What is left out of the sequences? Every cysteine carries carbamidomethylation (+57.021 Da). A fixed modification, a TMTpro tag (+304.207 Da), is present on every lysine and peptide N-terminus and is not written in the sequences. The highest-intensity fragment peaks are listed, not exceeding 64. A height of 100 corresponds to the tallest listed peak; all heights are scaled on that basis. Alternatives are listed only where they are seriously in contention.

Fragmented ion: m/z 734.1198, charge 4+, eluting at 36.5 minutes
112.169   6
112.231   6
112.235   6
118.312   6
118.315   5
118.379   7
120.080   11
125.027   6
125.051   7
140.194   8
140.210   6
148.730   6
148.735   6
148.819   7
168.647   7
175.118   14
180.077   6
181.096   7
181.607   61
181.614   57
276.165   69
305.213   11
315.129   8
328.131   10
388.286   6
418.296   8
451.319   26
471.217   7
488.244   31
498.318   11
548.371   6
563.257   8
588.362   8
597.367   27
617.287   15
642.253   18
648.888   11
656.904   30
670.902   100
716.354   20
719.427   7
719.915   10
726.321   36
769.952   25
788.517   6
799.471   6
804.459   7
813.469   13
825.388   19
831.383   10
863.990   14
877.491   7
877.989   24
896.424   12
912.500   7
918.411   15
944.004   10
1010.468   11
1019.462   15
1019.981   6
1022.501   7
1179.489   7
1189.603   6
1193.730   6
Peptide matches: {"LGPGRPLPTFPTSECTSDVEPDTR": "99%"}
Calculated monoisotopic mass: 2932.4561 Da
Matched intensity: 48%
Protein: ATP-dependent RNA helicase DDX54 (DDX54, Q8TDD1)
Measured neutral mass: 2932.450 Da
Order taken from the database: G2-L7, P8-T9, P21-D22
Assigned peaks: {"175.118": "y1", "276.165": "y2", "488.244": "y4", "617.287": "y5", "716.354": "y6", "831.383": "y7", "918.411": "y8", "1019.462": "y9", "1179.489": "y10", "418.296": "b1", "498.318": "b7^2+", "1193.730": "b9", "597.367": "b9^2+", "670.902": "b10^2+", "719.427": "b11^2+", "769.952": "b12^2+", "813.469": "b13^2+", "877.989": "b14^2+", "471.217": "y4-NH3", "588.362": "b9-H2O^2+", "804.459": "b13-H2O^2+", "120.080": "F immonium", "305.213": "cleaved tag"}

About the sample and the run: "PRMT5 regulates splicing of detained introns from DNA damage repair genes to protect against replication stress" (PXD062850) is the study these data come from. Biological source: Homo sapiens. Recorded for this sample: material: Merkel cell carcinoma cells. Cleaved with trypsin. Which instrument and fragmentation? Orbitrap Eclipse and HCD.